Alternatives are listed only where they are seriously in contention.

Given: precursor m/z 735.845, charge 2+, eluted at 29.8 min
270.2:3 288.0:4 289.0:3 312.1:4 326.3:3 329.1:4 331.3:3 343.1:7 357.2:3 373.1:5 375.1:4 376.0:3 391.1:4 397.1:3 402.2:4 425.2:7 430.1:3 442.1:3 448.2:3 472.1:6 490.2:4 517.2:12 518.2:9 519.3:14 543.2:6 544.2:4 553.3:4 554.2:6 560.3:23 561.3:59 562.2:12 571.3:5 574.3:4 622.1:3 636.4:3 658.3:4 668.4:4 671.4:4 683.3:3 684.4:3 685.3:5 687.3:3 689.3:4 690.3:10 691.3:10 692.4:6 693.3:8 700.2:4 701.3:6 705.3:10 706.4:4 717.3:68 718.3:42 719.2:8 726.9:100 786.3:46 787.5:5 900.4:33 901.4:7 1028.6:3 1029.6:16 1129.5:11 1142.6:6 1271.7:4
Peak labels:
- 331.3: y3
- 402.2: y4
- 517.2: y5
- 574.3: y6
- 689.3: y7
- 786.3: y8
- 900.4: y9
- 1029.6: y10
- 1142.6: y11
- 636.4: y12^2+
- 329.1: b3
- 442.1: b4
- 571.3: b5
- 685.3: b6
- 671.4: y7-H2O
- 312.1: b3-NH3
- 425.2: b4-NH3
- 553.3: b5-H2O
- 554.2: b5-NH3
- 668.4: b6-NH3
- 543.2: a5
- 726.9: prec-H2O^2+
- 787.5: y8 iso1
- 901.4: y9 iso1
Shortlist:
1. QAELENPDGDASPK - 0.99
PTMs: none
Theoretical neutral mass: 1469.6634 Da
Explained intensity: 43%
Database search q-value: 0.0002
Protein: Transcription antitermination protein NusB (nusB, A0A1E7YLF1)
Position in protein: 132-145
Precursor neutral mass: 1469.675 Da

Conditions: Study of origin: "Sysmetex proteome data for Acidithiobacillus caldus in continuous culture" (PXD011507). The material is from Acidithiobacillus caldus. Sample details: strain: DSM 8584; genome: GCF_000175575.2; setting: axenic continuous culture, 38 °C; medium: Mackintosh basal salt medium with 5 mM potassium tetrathionate, pH 2.0. Protein digestion was performed with trypsin. Spectra from LTQ Orbitrap Elite, fragmentation method CID. Fragment masses are of low resolution, good to about 0.5 m/z.